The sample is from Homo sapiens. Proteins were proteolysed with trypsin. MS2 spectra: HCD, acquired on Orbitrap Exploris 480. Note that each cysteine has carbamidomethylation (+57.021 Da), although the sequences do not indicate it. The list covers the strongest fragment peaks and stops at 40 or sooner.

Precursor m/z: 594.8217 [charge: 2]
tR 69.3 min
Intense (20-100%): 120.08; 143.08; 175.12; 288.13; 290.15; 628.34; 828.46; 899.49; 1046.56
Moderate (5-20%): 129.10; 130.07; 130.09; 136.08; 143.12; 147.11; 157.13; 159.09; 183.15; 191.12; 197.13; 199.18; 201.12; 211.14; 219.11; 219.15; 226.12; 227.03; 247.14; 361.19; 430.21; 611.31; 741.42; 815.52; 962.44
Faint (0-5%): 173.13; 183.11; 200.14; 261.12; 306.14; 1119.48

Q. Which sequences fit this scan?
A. [+43.0058]-VFASLPQVER (fairly high, 85%)

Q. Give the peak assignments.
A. {"y5": 628.34, "Imm-F": 120.08, "b2": 290.15, "y7": 828.46, "b1": 143.08, "y8": 899.49, "internal FAS-H2O": 288.13, "y9": 1046.56, "y1": 175.12, "y6": 741.42, "b4-H2O": 430.21, "b3": 361.19, "internal LP-CO": 183.15, "internal FA": 219.11, "internal FA-CO": 191.12, "y5-NH3": 611.31, "internal PQ": 226.12, "internal SL": 201.12, "internal LP": 211.14, "internal FAS": 306.14, "internal SL-CO": 173.13, "internal SL-H2O": 183.11}

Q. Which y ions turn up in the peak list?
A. y1, y5, y6, y7, y8 and y9.